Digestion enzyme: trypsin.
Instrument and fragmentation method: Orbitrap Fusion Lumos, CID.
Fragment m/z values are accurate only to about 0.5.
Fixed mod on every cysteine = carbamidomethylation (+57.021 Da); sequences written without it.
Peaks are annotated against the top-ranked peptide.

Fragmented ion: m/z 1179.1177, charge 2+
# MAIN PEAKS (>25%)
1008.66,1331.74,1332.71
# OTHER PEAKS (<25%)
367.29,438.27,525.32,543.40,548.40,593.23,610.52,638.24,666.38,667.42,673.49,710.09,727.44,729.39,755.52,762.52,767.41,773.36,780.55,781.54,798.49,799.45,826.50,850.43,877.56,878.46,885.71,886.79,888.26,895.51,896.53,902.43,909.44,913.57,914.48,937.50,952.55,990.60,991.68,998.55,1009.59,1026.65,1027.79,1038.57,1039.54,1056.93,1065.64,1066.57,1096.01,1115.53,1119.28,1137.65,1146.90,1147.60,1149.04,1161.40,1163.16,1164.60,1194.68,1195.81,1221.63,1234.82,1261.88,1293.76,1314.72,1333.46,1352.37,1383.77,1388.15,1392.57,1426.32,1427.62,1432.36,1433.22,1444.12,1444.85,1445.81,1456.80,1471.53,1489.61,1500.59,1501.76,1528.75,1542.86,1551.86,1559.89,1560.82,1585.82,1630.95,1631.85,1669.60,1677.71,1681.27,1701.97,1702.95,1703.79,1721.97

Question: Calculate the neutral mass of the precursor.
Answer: Evaluating 2 × (m/z − 1.00728) gives 2356.221 Da.

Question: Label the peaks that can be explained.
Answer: 548.40 [y5+], 1038.57 [y9+], 1137.65 [y10+], 1331.74 [y12+], 1444.85 [y13+], 1559.89 [y14+], 1630.95 [y15+], 1701.97 [y16+], 543.40 [b6+], 727.44 [b8+], 798.49 [b9+], 913.57 [b10+], 1026.65 [b11+], 1314.72 [y12-NH3+], 1542.86 [y14-NH3+], 525.32 [b6-H2O+], 895.51 [b10-H2O+], 1008.66 [b11-H2O+], 896.53 [b10-H2O+ iso1], 914.48 [b10+ iso1], 1009.59 [b11-H2O+ iso1], 1027.79 [b11+ iso1], 1039.54 [y9+ iso1], 1332.71 [y12+ iso1], 1445.81 [y13+ iso1], 1560.82 [y14+ iso1], 1631.85 [y15+ iso1], 1702.95 [y16+ iso1]

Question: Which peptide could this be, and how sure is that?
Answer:
1. LALGTSIAADLPPVEMTETATQK (0.99)

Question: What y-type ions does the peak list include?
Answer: y5, y9, y10, y12, y13, y14, y15 and y16.

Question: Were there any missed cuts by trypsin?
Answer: No, none.

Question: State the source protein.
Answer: Transcriptional regulator (L860_01770, A0A9X5LUU3), residues 38 to 60 (other genes whose proteins hold it: 1).